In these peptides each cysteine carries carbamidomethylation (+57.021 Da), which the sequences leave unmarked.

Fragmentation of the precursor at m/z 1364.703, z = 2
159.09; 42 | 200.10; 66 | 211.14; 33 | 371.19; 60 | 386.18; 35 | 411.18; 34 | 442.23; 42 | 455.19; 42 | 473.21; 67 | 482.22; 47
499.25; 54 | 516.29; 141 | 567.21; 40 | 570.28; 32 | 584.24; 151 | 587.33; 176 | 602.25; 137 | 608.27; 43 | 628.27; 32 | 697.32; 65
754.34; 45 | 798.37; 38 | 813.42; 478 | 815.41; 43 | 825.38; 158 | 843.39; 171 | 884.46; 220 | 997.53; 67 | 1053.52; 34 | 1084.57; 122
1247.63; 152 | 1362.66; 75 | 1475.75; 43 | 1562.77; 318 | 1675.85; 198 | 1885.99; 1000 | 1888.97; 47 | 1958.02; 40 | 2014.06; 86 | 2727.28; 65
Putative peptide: SWAQELGAPIISIDYSLAPEAPFPR (secure, 99%)
Mods: none | Elemental formula: C127H190N30O37 | Intensity explained: 89% | Source protein: Hormone-sensitive lipase (LIPE, Q05469) | Species: Homo sapiens | Neutral mass: 2727.391 Da | Order not fixed by the main ion series: S1-Q4, G7-A8, P9-I10, P19-E20, P22-R25
Peak labels:
1885.99 y17
813.42 y7
1562.77 y14
884.46 y8
1675.85 y15
587.33 y5
843.39 b8
825.38 b8-H2O
1247.63 y11
584.24 b5-H2O
516.29 y4
602.25 b5
1084.57 y10
2014.06 y19
1362.66 y12
473.21 b4
997.53 y9
200.10 AQ internal
697.32 b6-H2O
371.19 QEL internal
754.34 b7-H2O
1475.75 y13
159.09 imm(W)
442.23 AQEL internal
455.19 b4-H2O
386.18 WAQ internal
1053.52 b10
211.14 PI internal

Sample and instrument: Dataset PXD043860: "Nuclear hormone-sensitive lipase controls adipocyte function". Species of origin: Homo sapiens. The peptides come from proteins digested with trypsin. Instrument of acquisition: Q Exactive. Peaks come from MaxQuant's processed lists, in which most multiply charged fragments are given as 1+.